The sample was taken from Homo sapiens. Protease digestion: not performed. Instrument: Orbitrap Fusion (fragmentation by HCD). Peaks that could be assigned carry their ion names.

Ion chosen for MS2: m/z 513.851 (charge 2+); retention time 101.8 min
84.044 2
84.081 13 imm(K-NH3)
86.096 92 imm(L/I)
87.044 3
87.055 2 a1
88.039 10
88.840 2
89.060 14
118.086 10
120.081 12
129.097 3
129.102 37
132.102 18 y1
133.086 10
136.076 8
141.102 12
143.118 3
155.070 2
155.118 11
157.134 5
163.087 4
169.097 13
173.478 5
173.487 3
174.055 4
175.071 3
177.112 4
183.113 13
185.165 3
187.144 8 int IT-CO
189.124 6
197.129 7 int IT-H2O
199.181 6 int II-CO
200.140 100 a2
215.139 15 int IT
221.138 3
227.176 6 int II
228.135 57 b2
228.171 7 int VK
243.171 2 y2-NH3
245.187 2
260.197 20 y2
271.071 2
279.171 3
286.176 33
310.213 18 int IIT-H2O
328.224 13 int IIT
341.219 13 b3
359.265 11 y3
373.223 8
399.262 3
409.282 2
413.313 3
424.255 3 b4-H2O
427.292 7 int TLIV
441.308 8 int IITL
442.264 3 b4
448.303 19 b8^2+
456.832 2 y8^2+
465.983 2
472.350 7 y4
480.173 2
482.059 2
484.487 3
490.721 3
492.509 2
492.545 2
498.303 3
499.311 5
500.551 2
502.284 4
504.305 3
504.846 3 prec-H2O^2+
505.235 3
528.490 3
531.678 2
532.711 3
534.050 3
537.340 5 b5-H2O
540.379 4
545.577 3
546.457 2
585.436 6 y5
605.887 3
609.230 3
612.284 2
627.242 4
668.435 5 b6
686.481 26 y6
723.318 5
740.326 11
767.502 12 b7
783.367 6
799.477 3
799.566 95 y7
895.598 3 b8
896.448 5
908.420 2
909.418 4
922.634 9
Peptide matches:
1) NIITLIVKL: 99%
Modifications: none
Elemental formula: C49H91N11O12
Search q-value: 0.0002
Source protein: C-type lectin domain family 2 member B (CLEC2B, Q92478)
Residues: 19-27
Protein's organism: Homo sapiens
Residues whose order the peaks leave open: none